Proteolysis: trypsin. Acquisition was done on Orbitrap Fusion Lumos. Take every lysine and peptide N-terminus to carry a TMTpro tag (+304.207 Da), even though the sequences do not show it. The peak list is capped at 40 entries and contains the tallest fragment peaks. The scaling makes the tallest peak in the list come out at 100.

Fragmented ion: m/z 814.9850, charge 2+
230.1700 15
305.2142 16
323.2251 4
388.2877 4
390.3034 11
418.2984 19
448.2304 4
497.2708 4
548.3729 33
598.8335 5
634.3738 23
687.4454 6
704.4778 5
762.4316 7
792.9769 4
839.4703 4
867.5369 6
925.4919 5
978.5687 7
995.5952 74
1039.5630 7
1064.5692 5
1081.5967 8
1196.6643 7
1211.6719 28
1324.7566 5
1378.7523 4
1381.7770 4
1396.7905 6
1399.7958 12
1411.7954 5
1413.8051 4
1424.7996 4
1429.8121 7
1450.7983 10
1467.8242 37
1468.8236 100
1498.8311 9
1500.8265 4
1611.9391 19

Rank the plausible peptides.
1) ITDQYRPK - 0.99

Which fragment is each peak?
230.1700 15 ?
305.2142 16 intact tag
323.2251 4 ?
388.2877 4 ?
390.3034 11 a1+
418.2984 19 b1+
448.2304 4 int(QYR)
497.2708 4 ?
548.3729 33 y2+
598.8335 5 ?
634.3738 23 b3+
687.4454 6 y3-NH3+
704.4778 5 y3+
762.4316 7 b4+
792.9769 4 ?
839.4703 4 ?
867.5369 6 y4+
925.4919 5 b5+
978.5687 7 y5-NH3+
995.5952 74 y5+
1039.5630 7 ?
1064.5692 5 b6-NH3+
1081.5967 8 b6+
1196.6643 7 ?
1211.6719 28 y7+
1324.7566 5 ?
1378.7523 4 ?
1381.7770 4 ?
1396.7905 6 ?
1399.7958 12 ?
1411.7954 5 ?
1413.8051 4 ?
1424.7996 4 ?
1429.8121 7 ?
1450.7983 10 ?
1467.8242 37 ?
1468.8236 100 ?
1498.8311 9 ?
1500.8265 4 ?
1611.9391 19 ?

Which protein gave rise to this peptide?
Titin (Ttn, A2ASS6), residues 33831 to 33838.

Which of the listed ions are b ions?
b1, b3, b4, b5 and b6.

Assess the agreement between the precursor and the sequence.
Theory gives m/z 814.9844; the error is then +0.7 ppm.

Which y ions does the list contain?
y2, y3, y4, y5 and y7.